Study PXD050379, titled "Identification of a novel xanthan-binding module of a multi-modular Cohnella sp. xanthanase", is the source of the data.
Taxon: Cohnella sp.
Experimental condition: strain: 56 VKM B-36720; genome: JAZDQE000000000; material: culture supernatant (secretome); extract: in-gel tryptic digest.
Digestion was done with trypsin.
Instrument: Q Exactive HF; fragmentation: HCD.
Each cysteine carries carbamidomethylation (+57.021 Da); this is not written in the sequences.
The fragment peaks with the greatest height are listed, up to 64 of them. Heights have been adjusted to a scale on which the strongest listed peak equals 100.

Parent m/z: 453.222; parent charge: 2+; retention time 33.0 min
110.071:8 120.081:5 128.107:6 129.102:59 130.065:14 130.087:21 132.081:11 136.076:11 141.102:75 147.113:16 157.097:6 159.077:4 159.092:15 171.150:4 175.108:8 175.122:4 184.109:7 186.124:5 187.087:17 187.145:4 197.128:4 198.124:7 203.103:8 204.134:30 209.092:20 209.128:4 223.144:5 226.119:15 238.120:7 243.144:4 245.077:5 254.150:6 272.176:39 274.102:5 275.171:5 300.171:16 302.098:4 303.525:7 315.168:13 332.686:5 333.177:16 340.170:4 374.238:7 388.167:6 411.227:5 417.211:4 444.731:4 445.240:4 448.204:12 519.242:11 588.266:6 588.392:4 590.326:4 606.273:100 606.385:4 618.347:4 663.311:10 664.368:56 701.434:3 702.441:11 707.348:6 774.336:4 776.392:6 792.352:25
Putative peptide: LWSADEGK - 0.99
Mods: none
Calculated monoisotopic mass: 904.4290 Da
Bond coverage: 7 of 7
Measured neutral mass: 904.429 Da
Residues the ladder does not order: none
Marked peaks: 129.102 -> y1-18, 130.087 -> y1-17, 147.113 -> y1, 159.077 -> int SA, 159.092 -> imm(W), 186.124 -> y2-18, 204.134 -> y2, 245.077 -> int DE, 272.176 -> a2, 274.102 -> int SAD, 300.171 -> b2, 302.098 -> int DEG, 315.168 -> y3-18, 333.177 -> y3, 388.167 -> y7-17^2, 448.204 -> y4, 519.242 -> y5, 588.266 -> y6-18, 606.273 -> y6, 774.336 -> y7-18, 792.352 -> y7